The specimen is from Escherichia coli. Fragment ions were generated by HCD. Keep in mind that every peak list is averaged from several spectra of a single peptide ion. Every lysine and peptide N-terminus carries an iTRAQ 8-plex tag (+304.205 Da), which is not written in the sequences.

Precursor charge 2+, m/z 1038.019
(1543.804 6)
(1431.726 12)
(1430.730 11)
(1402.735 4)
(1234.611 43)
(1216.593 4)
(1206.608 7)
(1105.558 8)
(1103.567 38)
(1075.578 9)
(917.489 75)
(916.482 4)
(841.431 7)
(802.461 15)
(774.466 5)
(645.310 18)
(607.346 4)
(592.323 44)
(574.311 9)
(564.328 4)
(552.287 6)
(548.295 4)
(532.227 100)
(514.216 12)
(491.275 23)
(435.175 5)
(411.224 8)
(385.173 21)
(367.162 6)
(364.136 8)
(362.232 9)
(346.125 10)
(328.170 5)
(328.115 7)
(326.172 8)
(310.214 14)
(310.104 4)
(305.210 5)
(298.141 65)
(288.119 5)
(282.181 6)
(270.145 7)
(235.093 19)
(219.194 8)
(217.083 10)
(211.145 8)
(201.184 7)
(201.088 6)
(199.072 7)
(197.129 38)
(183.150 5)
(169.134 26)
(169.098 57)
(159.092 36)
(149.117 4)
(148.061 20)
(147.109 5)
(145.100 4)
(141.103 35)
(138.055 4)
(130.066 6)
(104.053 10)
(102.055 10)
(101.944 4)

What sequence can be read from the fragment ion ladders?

The precursor ion (m/z 1038.019, charge 2+) has a neutral mass of 2074.023 Da.

Stepping through the y ions from the C-terminus, beginning from water plus a proton (19.018):
y1 148.061: +129.043 = E
y2 235.093: +87.032 = S
y3 364.136: +129.043 = E
y4 435.175: +71.039 = A
y5 532.227: +97.052 = P
y6 645.310: +113.083 = L/I
y8 841.431: +196.121 = a gap (could be P + V, in either order)
What is left from the last y ion to MH+: 1233.60 = an unread stretch

b ladder, read from the N-terminal end, beginning with a proton (1.007):
b1 362.232: +361.225 = G with the terminal +304.21
b2 491.275: +129.043 = E
b3 592.323: +101.048 = T
b5 802.461: +210.138 = a gap (could be L/I + P, in either order)
b6 917.489: +115.028 = D
b7 1103.567: +186.078 = W
b8 1234.611: +131.044 = M
b10 1430.730: +196.119 = a gap (could be P + V, in either order)
b11 1543.804: +113.074 = L/I

Sequence with mass gaps: GET[gap 210.138]DWM[gap 196.119]LPAESE. Any L could be I.

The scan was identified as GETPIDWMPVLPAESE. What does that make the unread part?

Gap 210.138 -> PI (210.137)
Gap 196.119 -> PV (196.121)
Peptide mass: 2074.024 Da (calculated).

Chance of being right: 99%
Peak assignments: 532.23: y5; 917.49: b6; 298.14: internal-PAE; 169.10: internal-PA; 592.32: b3; 1234.61: b8; 1103.57: b7; 197.13: internal-PV; 159.09: W immonium; 141.10: internal-PA-CO; 169.13: internal-PV-CO; 491.28: b2; 385.17: internal-PAES; 148.06: y1; 235.09: y2; 645.31: y6; 802.46: b5; 310.21: internal-PVL; 514.22: y5-H2O; 1431.73: b10 isotope; 1430.73: b10; 217.08: y2-H2O; 104.05: M immonium; 102.06: E immonium; 346.13: y3-H2O; 1075.58: a7; 362.23: b1; 574.31: b3-H2O; 326.17: internal-PID; 364.14: y3; 411.22: internal-LPAE; 211.15: internal-PI; 1206.61: a8; 841.43: y8; 1543.80: b11; 201.09: internal-AE; 282.18: internal-LPA; 183.15: internal-PI-CO; 288.12: internal-AES; 305.21: intact tag; 774.47: a5; 435.18: y4; 328.17: internal-MPV; 564.33: a3; 1216.59: b8-H2O; 607.35: internal-PVLPAE; 1402.74: a10